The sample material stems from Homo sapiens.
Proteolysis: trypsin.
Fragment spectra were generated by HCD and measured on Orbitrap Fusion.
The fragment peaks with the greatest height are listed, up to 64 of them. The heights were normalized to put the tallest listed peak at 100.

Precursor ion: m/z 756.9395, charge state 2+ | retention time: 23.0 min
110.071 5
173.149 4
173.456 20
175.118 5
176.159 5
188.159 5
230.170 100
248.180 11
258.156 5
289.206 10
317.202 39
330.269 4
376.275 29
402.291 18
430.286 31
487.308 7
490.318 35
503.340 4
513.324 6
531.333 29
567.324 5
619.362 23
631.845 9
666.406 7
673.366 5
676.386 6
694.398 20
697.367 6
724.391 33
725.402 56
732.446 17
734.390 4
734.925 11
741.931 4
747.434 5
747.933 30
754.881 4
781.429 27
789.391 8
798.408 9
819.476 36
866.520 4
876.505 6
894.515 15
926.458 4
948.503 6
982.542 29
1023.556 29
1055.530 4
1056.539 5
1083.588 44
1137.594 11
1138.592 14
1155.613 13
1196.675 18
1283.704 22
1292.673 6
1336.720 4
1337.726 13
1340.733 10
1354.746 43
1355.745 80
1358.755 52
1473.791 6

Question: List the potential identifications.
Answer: [TMT6plex]-SITYSLENK[TMT6plex]
Estimated probability: 0.99

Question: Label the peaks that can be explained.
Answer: 230.17 = whole tag; 289.21 = a1; 317.20 = b1; 376.28 = y1; 402.29 = a2; 430.29 = b2; 490.32 = y2; 503.34 = a3; 513.32 = b3-H2O; 531.33 = b3; 619.36 = y3; 666.41 = a4; 676.39 = b4-H2O; 694.40 = b4; 732.45 = y4; 747.93 = prec-H2O++; 781.43 = b5; 819.48 = y5; 866.52 = a6; 876.51 = b6-H2O; 894.52 = b6; 982.54 = y6; 1023.56 = b7; 1083.59 = y7; 1137.59 = b8; 1138.59 = b8 isotope; 1196.68 = y8